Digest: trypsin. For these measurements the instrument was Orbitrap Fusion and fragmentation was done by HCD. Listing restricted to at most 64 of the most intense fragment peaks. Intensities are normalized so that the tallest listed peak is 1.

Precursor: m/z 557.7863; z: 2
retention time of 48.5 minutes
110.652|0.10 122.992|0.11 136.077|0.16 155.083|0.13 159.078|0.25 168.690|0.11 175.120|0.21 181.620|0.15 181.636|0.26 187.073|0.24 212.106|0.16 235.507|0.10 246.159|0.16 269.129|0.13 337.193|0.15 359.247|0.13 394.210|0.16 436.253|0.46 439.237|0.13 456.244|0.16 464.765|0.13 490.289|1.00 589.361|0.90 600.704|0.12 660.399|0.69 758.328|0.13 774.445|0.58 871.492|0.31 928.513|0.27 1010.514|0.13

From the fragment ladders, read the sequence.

Precursor m/z = 557.7863, charge = 2+, neutral mass = 1113.558 Da.

Reading the y ions from the C-terminus, with water plus a proton (19.018) as the start:
y1 175.120: +156.102 = R
y2 246.159: +71.039 = A
y3 359.247: +113.088 = L/I
y4 490.289: +131.042 = M
y5 589.361: +99.072 = V
y6 660.399: +71.038 = A
y7 774.445: +114.046 = N
y8 871.492: +97.047 = P
y9 928.513: +57.021 = G
Step from the final y ion to the whole peptide (MH+): 186.05 = a gap, perhaps A + D, or E + G

So far the sequence reads [186.05 Da]GPNAVMLAR, with masses in place of the unread parts. Each L may be isoleucine.

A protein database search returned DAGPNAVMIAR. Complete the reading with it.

186.05 Da is DA, whose residues add up to 186.064.
The peptide's calculated mass is 1113.560 Da.

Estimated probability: 99%
Peaks accounted for: 155.083 [internal-GP] | 159.078 [a2] | 175.120 [y1] | 187.073 [b2] | 212.106 [internal-PN] | 246.159 [y2] | 269.129 [internal-GPN] | 359.247 [y3] | 436.253 [y8(2+)] | 456.244 [y9-NH3(2+)] | 464.765 [y9(2+)] | 490.289 [y4] | 589.361 [y5] | 660.399 [y6] | 774.445 [y7] | 871.492 [y8] | 928.513 [y9]